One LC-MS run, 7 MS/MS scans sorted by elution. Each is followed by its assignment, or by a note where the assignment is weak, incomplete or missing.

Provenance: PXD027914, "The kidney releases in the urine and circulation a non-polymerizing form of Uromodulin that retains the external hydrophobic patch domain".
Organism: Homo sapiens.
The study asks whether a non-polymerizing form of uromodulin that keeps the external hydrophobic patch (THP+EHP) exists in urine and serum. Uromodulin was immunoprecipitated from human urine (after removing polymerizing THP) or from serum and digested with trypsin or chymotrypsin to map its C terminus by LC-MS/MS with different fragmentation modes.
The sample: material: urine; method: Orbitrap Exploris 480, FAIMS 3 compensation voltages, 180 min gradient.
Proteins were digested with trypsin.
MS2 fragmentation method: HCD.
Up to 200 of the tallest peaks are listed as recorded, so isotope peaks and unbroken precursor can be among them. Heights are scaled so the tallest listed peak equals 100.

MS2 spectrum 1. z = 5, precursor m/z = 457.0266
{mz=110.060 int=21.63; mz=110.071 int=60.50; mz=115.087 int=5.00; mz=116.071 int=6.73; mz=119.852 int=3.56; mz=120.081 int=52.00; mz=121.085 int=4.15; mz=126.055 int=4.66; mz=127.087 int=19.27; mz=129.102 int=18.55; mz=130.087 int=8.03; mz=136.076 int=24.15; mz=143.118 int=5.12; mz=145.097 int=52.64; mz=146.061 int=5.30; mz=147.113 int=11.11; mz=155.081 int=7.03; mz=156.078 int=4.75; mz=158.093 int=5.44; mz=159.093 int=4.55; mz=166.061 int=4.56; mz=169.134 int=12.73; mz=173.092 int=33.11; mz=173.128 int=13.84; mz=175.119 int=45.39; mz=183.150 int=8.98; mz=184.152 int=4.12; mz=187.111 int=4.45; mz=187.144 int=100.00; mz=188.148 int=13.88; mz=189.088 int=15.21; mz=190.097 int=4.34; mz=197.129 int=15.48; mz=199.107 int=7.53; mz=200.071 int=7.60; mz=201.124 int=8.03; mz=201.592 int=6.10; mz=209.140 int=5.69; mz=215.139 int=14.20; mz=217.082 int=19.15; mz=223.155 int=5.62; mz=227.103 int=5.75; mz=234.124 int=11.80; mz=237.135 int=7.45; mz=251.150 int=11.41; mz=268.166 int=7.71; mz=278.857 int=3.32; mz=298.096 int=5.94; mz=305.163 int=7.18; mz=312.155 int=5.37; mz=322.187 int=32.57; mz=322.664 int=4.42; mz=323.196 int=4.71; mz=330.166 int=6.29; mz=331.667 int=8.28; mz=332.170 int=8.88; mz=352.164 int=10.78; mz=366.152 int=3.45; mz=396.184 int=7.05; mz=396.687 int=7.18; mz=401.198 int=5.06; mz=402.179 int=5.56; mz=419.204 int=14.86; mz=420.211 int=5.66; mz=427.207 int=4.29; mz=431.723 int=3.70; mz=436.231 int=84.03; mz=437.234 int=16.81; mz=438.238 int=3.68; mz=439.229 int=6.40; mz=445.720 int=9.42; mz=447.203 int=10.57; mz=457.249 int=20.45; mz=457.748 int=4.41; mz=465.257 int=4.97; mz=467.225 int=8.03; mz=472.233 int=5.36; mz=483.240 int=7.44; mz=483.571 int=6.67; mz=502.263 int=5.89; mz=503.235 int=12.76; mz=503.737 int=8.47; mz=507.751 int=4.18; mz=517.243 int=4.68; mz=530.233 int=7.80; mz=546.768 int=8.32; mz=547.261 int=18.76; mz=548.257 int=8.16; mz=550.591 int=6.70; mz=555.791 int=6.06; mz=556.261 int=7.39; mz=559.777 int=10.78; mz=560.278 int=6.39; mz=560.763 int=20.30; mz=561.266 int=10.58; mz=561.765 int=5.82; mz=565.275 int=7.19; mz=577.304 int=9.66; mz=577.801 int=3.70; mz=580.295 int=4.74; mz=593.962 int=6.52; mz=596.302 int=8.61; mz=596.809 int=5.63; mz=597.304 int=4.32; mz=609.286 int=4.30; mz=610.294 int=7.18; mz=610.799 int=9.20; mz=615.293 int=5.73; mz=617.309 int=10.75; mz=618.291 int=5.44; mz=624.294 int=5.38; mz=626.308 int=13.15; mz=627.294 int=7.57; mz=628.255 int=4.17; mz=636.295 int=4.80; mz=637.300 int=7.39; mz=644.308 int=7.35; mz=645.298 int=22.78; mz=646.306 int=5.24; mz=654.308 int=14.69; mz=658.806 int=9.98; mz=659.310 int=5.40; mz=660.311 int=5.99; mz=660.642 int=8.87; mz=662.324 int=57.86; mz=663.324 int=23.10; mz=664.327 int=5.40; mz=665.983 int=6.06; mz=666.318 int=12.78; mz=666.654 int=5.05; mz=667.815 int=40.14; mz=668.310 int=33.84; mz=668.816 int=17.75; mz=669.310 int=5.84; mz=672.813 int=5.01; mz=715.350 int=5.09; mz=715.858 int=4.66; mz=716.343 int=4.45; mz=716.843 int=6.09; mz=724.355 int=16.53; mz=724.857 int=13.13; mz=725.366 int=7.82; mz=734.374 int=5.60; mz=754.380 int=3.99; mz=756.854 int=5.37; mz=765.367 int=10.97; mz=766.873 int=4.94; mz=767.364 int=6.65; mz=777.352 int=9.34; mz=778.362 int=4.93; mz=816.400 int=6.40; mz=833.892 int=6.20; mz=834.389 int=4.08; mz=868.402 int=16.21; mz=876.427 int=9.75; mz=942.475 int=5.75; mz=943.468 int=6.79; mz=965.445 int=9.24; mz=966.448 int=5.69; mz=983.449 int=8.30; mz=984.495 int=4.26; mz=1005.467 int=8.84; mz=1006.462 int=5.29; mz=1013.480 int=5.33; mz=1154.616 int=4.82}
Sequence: ATLSELHC(cam)DKLHVDPENFR (confidence 99%)
Modified residues: carbamidomethylation on C8; Bond coverage: 13 of 18
Peak annotations: 110.071 [H immonium]; 120.081 [F immonium]; 121.085 [F immonium M+1]; 145.097 [a2+]; 155.081 [b2-H2O+]; 158.093 [y1-NH3+]; 173.092 [b2+]; 173.128 [internal LS-CO]; 175.119 [y1+]; 187.144 [internal TL-CO]; 188.148 [internal TL-CO M+1]; 189.088 [internal SE-CO]; 197.129 [internal TL-H2O]; 199.107 [internal PE-CO]; 201.124 [internal LS]; 209.140 [internal HV-CO]; 215.139 [internal TL]; 217.082 [internal SE]; 223.155 [internal LH-CO]; 227.103 [internal PE]; 237.135 [internal HV]; 251.150 [internal LH]; 268.166 [b3-H2O+]; 298.096 [internal HC(cam)]; 305.163 [y2-NH3+]; 312.155 [internal VDP]; 322.187 [y2+]; 322.664 [y5-H2O++]; 330.166 [internal LSE]; 331.667 [y5++]; 352.164 [internal HVD]; 419.204 [y3-NH3+]; 420.211 [y3-NH3+ M+1]; 436.231 [y3+]; 437.234 [y3+ M+1]; 438.238 [y3+ M+2]; 467.225 [internal SELH]; 502.263 [b13+++]; 517.243 [internal C(cam)DKL]; 547.261 [y4-H2O+]; 556.261 [y13+++]; 565.275 [y4+]; 593.962 [y14+++]; 626.308 [b11-NH3++]; 644.308 [y5-H2O+]; 645.298 [y5-NH3+]; 646.306 [y5-NH3+ M+1]; 662.324 [y5+]; 663.324 [y5+ M+1]; 664.327 [y5+ M+2]; 665.983 [y16+++]; 666.318 [y16+++ M+1]; 666.654 [y16+++ M+2]; 756.854 [y12-NH3++]; 765.367 [y12++]; 777.352 [y6+]; 778.362 [y6+ M+1]; 833.892 [y13++]; 834.389 [y13++ M+1]; 876.427 [y7+]; 1013.480 [y8+]

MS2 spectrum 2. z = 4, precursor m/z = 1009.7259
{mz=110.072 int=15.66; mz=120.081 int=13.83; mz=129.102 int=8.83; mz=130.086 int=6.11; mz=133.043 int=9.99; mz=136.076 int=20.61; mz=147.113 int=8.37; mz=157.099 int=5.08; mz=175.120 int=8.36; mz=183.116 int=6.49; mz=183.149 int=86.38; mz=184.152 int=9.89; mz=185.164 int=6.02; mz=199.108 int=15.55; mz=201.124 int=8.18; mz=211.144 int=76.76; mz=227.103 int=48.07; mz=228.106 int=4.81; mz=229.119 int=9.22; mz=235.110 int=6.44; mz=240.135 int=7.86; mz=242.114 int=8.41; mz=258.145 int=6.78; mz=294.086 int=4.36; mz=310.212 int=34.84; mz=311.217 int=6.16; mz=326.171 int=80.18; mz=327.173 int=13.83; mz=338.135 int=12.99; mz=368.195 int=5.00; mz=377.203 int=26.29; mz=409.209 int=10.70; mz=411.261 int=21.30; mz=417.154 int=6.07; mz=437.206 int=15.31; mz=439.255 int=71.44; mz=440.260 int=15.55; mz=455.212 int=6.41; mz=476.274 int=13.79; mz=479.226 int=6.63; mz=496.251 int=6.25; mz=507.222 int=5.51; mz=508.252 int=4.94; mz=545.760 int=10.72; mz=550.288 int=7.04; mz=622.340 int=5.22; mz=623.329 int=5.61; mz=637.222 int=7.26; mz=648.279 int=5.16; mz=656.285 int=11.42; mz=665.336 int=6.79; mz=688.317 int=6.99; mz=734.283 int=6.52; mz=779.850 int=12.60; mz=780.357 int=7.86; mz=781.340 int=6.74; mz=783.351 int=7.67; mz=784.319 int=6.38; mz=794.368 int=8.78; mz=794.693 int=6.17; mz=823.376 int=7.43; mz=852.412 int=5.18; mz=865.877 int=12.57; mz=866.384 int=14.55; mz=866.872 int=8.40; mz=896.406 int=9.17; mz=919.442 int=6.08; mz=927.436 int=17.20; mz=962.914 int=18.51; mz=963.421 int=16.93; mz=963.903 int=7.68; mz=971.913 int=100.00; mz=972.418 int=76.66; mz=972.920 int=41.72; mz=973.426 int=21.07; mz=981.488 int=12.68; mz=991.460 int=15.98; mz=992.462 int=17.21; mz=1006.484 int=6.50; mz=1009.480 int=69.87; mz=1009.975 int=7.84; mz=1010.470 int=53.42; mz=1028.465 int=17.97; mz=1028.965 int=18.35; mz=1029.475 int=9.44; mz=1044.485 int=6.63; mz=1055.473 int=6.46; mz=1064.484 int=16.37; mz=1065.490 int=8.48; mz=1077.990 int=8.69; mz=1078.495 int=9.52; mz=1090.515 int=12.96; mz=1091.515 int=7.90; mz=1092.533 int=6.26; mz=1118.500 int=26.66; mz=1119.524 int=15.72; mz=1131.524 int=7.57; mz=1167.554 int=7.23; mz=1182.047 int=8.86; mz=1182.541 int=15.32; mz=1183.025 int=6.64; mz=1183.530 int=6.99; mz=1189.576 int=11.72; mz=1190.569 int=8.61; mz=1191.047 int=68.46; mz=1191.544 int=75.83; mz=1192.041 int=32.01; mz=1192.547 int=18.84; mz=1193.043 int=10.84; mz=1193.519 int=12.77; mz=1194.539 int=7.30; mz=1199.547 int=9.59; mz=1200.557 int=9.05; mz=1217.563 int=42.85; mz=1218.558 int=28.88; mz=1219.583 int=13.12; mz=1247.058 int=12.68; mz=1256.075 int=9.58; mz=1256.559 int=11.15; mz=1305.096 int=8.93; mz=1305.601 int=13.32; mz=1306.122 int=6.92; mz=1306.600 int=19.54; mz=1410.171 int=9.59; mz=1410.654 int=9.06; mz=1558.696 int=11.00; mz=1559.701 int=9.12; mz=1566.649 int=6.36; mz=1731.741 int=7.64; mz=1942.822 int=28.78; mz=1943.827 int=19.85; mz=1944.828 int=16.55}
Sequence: YASIC(cam)QQN(-nh3)GLVPIVEPEVIPDGDHDLEHC(cam)QYVTEK (confidence 40%); else YASIC(cam)Q(-nh3)QNGLVPIVEPEVIPDGDHDLEHC(cam)QYVTEK (confidence 15%); else YASIC(cam)QQ(-nh3)NGLVPIVEPEVIPDGDHDLEHC(cam)QYVTEK (confidence 15%)
Localization is not certain.
Peak annotations (best match): 110.072 [H immonium]; 129.102 [y1-H2O+]; 130.086 [y1-NH3+]; 133.043 [C(cam) immonium]; 136.076 [Y immonium]; 147.113 [y1+]; 183.149 [internal PI-CO]; 184.152 [internal PI-CO M+1]; 199.108 [internal EP-CO]; 201.124 [internal SI]; 211.144 [internal PI]; 227.103 [internal EP]; 228.106 [internal EP M+1]; 229.119 [internal VE]; 235.110 [b2+]; 258.145 [y2-H2O+]; 310.212 [internal LVP]; 311.217 [internal LVP M+1]; 326.171 [internal VEP]; 327.173 [internal VEP M+1]; 377.203 [y3+]; 417.154 [internal C(cam)QQ]; 439.255 [internal PIVE]; 440.260 [internal PIVE M+1]; 455.212 [y7-H2O++]; 476.274 [y4+]; 637.222 [internal PDGDHD]; 648.279 [y16+++]; 779.850 [y12++]; 780.357 [y12++ M+1]; 794.368 [y20+++]; 865.877 [y14++]; 866.384 [y14++ M+1]; 927.436 [y7+]; 962.914 [y16-H2O++]; 963.421 [y16-H2O++ M+1]; 971.913 [y16++]; 972.418 [y16++ M+1]; 972.920 [y16++ M+2]; 973.426 [y16++ M+3]; 1028.465 [y17++]; 1028.965 [y17++ M+1]; 1029.475 [y17++ M+2]; 1064.484 [y8+]; 1065.490 [y8+ M+1]; 1077.990 [y18++]; 1078.495 [y18++ M+1]; 1090.515 [b29+++]; 1118.500 [b10+]; 1182.047 [y20-H2O++]; 1182.541 [y20-NH3++]; 1189.576 [a11+]; 1191.047 [y20++]; 1191.544 [y20++ M+1]; 1192.041 [y20++ M+2]; 1192.547 [y20++ M+3]; 1193.519 [y9+]; 1199.547 [b11-H2O+]; 1200.557 [b11-H2O+ M+1]; 1217.563 [b11+]; 1218.558 [b11+ M+1]; 1247.058 [y21-NH3++]; 1305.096 [y22++]; 1305.601 [y22++ M+1]; 1306.600 [y10+]; 1410.171 [y24++]; 1410.654 [b13-NH3+]; 1558.696 [y12+]; 1559.701 [y12+ M+1]; 1942.822 [y16+]; 1943.827 [y16+ M+1]; 1944.828 [y16+ M+2]

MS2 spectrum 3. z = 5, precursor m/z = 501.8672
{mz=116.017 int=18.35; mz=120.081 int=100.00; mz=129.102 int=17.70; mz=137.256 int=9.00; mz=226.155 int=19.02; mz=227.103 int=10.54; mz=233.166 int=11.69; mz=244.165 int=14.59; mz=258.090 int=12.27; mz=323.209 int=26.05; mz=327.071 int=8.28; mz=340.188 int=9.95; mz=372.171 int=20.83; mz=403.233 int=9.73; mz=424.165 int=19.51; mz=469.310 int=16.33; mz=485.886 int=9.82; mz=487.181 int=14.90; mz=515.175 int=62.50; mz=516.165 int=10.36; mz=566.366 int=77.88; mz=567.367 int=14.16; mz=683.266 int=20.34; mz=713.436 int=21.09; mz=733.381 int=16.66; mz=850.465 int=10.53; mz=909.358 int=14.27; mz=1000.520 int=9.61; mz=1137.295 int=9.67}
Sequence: C(cam)PPC(cam)PAPELLGGPSVFLFPPKPK (confidence 90%)
Modified residues: carbamidomethylation on C1 and carbamidomethylation on C4; Bond coverage: 8 of 22
Peak annotations: 120.081 [F immonium]; 129.102 [y1-H2O+]; 226.155 [y2-H2O+]; 227.103 [internal PE]; 244.165 [y2+]; 258.090 [b2+]; 323.209 [internal PPK]; 340.188 [internal PEL]; 469.310 [y4+]; 487.181 [a4+]; 515.175 [b4+]; 566.366 [y5+]; 567.367 [y5+ M+1]; 683.266 [b6+]; 713.436 [y6+]; 909.358 [b8+]

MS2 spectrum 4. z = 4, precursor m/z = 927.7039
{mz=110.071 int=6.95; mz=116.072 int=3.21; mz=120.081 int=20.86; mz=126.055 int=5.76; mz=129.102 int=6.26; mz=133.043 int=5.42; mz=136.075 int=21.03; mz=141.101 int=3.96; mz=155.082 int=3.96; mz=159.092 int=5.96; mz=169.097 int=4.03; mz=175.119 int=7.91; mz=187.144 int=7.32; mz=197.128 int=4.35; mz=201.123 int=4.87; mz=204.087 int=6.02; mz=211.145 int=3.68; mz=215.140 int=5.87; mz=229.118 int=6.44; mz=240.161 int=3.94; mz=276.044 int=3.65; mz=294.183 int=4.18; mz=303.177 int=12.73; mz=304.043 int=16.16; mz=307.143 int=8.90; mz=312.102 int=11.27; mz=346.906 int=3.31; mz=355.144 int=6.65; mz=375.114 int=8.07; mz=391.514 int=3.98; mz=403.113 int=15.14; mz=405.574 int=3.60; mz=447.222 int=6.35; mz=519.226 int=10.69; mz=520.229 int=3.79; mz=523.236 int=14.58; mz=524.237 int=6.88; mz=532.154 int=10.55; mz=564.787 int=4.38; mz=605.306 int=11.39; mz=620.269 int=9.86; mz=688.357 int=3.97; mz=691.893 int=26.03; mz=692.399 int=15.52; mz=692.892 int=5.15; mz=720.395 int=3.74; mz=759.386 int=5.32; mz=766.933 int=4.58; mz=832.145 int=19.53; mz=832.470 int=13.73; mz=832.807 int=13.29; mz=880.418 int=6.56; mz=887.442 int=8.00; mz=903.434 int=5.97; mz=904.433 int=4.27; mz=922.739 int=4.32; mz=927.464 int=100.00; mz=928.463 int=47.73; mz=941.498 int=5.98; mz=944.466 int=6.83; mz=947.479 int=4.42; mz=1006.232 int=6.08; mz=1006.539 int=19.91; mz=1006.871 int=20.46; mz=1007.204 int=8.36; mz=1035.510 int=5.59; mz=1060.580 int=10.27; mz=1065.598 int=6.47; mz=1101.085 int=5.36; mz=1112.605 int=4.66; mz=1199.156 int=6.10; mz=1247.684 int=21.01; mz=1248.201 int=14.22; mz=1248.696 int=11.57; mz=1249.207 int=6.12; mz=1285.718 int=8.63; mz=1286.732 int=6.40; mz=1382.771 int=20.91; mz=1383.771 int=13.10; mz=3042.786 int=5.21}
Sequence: C(pyrocam)C(cam)VEC(cam)PPC(cam)PAPPVAGPSVFLFPPKPKDTLMISR (confidence 40%)
Peak annotations: 120.081 [F immonium]; 133.043 [C(cam) immonium]; 175.119 [y1+]; 276.044 [a2+]; 294.183 [internal PPV]; 304.043 [b2+]; 355.144 [internal C(cam)PP]; 375.114 [a3+]; 403.113 [b3+]; 523.236 [internal PPC(cam)PA]; 524.237 [internal PPC(cam)PA M+1]; 532.154 [b4+]; 691.893 [y12++]; 692.399 [y12++ M+1]; 720.395 [y6+]; 832.145 [y23+++]; 941.498 [y26+++]; 1060.580 [y9+]; 1065.598 [y19++]; 1199.156 [y22++]; 1247.684 [y23++]; 1285.718 [y11+]; 1286.732 [y11+ M+1]; 1382.771 [y12+]; 1383.771 [y12+ M+1]

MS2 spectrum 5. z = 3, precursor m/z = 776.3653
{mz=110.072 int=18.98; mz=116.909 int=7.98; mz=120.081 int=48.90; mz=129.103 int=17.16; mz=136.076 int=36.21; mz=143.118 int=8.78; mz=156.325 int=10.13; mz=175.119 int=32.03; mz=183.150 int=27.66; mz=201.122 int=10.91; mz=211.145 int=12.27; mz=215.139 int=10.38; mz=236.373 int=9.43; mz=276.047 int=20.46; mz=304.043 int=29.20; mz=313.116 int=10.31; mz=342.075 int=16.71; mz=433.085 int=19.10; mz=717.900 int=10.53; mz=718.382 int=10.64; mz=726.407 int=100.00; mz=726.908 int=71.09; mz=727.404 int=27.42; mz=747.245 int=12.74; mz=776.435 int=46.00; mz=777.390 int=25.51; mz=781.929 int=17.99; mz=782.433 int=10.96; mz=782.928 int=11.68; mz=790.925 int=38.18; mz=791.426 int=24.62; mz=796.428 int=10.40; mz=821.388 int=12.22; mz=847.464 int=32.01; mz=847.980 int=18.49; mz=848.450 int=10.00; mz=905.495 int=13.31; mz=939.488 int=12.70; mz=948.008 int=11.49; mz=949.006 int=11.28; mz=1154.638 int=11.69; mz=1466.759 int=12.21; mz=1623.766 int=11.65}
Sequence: C(pyrocam)C(cam)ESNLEPLFSGYIETLRR (confidence 40%)
Peak annotations: 120.081 [F immonium]; 136.076 [Y immonium]; 175.119 [y1+]; 183.150 [internal PL-CO]; 211.145 [internal PL]; 215.139 [internal TL]; 276.047 [a2+]; 304.043 [b2+]; 433.085 [b3+]; 717.900 [y12-NH3++]; 726.407 [y12++]; 726.908 [y12++ M+1]; 727.404 [y12++ M+2]; 747.245 [b6+]; 781.929 [y13-H2O++]; 782.433 [y13-H2O++ M+1]; 782.928 [y13-H2O++ M+2]; 790.925 [y13++]; 791.426 [y13++ M+1]; 847.464 [y14++]; 939.488 [y16-NH3++]; 948.008 [y16++]

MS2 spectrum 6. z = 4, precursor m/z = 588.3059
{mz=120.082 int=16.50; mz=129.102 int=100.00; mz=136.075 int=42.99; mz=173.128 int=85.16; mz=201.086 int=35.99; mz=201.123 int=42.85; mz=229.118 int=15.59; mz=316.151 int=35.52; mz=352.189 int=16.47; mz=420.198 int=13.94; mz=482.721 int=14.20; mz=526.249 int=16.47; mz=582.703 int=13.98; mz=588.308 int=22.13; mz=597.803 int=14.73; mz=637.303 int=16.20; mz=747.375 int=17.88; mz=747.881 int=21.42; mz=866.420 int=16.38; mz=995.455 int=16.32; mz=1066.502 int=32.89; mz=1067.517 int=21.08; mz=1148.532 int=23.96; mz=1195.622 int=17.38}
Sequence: SLDLDSIIAEVKAQ(deam)YEDIAQK (confidence 85%)
Modified residues: deamidation on Q14; Bond coverage: 8 of 20
Peak annotations: 129.102 [y1-H2O+]; 136.075 [Y immonium]; 173.128 [a2+]; 201.086 [internal AE]; 201.123 [b2+]; 229.118 [internal LD]; 316.151 [b3+]; 352.189 [y6++]; 526.249 [b5-H2O+]; 588.308 [precursor++++]; 597.803 [y10++]; 747.375 [y13++]; 747.881 [y13++ M+1]; 866.420 [y7+]; 995.455 [y8+]; 1066.502 [y9+]

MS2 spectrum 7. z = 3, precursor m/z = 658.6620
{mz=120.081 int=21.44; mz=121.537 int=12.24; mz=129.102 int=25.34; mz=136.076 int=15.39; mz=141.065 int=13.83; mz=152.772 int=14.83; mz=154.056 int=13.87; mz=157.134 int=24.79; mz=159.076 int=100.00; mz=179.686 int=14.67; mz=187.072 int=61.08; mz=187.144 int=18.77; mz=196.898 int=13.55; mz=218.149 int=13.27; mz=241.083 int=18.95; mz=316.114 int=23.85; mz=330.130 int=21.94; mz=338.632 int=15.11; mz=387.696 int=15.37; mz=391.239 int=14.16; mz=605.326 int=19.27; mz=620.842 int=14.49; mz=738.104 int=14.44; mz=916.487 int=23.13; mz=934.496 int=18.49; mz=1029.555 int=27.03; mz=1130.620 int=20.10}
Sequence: DAEEAISQT(-h2o)IDTIVDMIK (confidence 15%); else DAEEAISQTIDT(-h2o)IVDMIK (confidence 10%); else DAEEAISQTID(-h2o)TIVDMIK (confidence 5%)
Localization is not certain.
Peak annotations (best match): 129.102 [y1-H2O+]; 159.076 [a2+]; 187.072 [b2+]; 316.114 [b3+]; 330.130 [internal AEE]; 391.239 [y3+]; 605.326 [y5+]; 620.842 [y11-H2O++]; 916.487 [y8-H2O+]; 934.496 [y8+]; 1029.555 [y9-H2O+]; 1130.620 [y10+]